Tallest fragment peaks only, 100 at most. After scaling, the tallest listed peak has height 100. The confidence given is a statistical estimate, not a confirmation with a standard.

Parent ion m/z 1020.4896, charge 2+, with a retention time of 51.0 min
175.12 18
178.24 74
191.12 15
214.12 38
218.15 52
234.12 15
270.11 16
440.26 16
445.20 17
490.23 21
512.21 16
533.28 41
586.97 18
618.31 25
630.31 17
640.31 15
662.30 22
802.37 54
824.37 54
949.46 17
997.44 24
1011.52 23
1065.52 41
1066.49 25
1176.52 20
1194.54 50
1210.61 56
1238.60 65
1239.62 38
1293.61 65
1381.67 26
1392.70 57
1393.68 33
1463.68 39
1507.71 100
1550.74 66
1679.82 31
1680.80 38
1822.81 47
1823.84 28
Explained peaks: b3 (214.12) | y2 (218.15) | PGD internal (270.11) | b5 (490.23) | y4 (533.28) | y7 (802.37) | y18^2 (949.46) | b10 (997.44) | y11-H2O (1176.52) | y11 (1194.54) | a13 (1210.61) | b13 (1238.60) | y12 (1293.61) | b15 (1392.70) | b16 (1507.71) | y15 (1550.74) | y16 (1679.82) | b18 (1822.81)
Possible identities:
* AAAFESAVVEGALPGDWEAK with a sodium ion in place of a proton (+21.982 Da); the site is not settled, 90%
From protein: Uncharacterized protein (I4F81_011076, A0ACC3CEI0); Observed mass: 2038.965 Da

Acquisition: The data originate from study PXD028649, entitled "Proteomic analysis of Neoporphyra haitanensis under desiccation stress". Source species: Pyropia haitanensis. The sample: material: thalli; treatment: desiccation to 5% relative water content. enzyme=trypsin. Note that the data were acquired on Orbitrap Fusion Lumos with HCD fragmentation.